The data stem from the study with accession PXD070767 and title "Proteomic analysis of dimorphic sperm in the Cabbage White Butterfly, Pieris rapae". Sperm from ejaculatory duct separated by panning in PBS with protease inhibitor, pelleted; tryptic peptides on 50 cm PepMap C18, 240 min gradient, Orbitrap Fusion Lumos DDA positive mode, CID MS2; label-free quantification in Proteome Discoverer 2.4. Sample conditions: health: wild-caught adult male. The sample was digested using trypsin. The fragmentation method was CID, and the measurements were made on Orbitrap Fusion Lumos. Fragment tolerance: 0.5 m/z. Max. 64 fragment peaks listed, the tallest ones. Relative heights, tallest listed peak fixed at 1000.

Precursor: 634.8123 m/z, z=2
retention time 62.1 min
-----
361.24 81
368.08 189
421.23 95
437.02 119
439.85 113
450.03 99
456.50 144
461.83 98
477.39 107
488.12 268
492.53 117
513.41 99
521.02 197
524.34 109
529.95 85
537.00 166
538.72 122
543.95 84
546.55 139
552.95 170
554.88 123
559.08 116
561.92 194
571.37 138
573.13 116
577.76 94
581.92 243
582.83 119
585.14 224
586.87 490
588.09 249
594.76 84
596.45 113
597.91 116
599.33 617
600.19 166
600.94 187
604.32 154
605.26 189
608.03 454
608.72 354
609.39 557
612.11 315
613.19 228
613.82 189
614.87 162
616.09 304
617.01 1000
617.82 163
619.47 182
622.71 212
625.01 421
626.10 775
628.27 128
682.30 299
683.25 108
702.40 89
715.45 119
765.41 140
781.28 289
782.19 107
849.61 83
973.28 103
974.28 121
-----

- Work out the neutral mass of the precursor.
  In daltons, 1267.610, from (m/z − 1.00728) × 2.

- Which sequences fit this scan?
  GGEMLVGTYVDK (99%)

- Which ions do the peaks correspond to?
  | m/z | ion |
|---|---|
| 361.24 | y3 |
| 524.34 | y4 |
| 682.30 | y6 |
| 781.28 | y7 |
| 488.12 | b5 |
| 683.25 | y6 13C |
| 782.19 | y7 13C |

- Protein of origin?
  NADH-ubiquinone oxidoreductase 75 kDa subunit, mitochondrial (PIBRA_LOCUS2433, A0A9P0T6F0, Pieris brassicae), residues 585 to 596 (shared; other genes: 1).

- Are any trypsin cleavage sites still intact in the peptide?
  No missed cleavages.

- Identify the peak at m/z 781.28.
  That's y7 at m/z 781.28, in other words the last 7 residues (VGTYVDK), charge 1+.